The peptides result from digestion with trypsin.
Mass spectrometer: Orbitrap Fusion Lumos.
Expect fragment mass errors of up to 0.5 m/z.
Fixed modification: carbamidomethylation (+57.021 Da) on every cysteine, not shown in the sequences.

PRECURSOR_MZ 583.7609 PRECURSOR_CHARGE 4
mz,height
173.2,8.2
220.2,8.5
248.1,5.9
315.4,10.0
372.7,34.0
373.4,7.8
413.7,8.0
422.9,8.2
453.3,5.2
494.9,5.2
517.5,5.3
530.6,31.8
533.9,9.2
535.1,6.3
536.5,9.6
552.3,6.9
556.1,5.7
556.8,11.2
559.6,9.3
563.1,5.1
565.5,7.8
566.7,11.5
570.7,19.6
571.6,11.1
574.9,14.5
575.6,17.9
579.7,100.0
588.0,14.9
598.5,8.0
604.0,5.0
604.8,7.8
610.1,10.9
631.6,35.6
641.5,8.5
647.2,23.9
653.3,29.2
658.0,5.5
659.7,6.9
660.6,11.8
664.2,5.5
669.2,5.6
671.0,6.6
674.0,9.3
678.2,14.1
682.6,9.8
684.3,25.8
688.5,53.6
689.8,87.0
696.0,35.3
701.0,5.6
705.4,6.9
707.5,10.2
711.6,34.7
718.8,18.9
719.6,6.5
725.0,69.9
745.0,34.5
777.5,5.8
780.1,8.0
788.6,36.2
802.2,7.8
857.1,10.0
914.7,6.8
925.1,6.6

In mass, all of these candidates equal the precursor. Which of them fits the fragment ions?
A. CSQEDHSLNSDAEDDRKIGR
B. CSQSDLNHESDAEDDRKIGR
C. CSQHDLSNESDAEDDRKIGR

Result: A, CSQEDHSLNSDAEDDRKIGR.

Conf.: 0.99
Labelled peaks: 173.2 y3++, 315.4 y5++, 372.7 y6++, 494.9 y8++, 530.6 y9++, 588.0 y10++, 631.6 y11++, 688.5 y12++, 745.0 y13++, 788.6 y14++, 857.1 y15++, 914.7 y16++, 610.1 y16+++, 653.3 y17+++, 696.0 y18+++, 725.0 y19+++, 248.1 b2+, 422.9 b7++, 536.5 b9++, 570.7 b10-H2O++, 220.2 a2+